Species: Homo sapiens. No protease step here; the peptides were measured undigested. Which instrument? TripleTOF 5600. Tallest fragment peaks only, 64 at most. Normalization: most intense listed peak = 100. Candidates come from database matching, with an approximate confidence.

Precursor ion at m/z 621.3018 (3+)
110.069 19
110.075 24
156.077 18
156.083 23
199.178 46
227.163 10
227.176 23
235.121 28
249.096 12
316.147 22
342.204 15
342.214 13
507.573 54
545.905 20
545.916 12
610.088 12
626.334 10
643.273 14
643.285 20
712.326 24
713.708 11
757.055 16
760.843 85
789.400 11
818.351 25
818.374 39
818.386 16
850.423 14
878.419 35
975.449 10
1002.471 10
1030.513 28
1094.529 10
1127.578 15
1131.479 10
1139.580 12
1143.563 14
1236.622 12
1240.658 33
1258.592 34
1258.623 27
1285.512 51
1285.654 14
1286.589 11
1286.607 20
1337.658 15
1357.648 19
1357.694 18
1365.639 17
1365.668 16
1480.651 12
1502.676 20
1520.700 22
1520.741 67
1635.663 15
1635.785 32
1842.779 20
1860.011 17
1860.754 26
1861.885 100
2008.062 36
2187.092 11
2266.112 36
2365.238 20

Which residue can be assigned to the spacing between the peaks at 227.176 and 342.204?
Here the gap is 115.028, a match for aspartate (D) with its residue mass of 115.027.

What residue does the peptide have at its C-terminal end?
Histidine (H).

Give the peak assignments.
- 156.077: y1 +H
- 643.285: y5
- 1286.589: y10
- 712.326: y11^2 +H
- 1520.700: y12 +P
- 760.843: y12^2
- 507.573: y12^3
- 818.351: y13^2 +D
- 545.916: y13^3
- 227.176: b2 +LI
- 342.204: b3 +D
- 789.400: b13^2
- 1502.676: y12-H2O
- 199.178: a2
- 1861.885: prec
- 110.069: immonium H

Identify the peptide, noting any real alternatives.
LIDPHTQREEPFNEH (99%)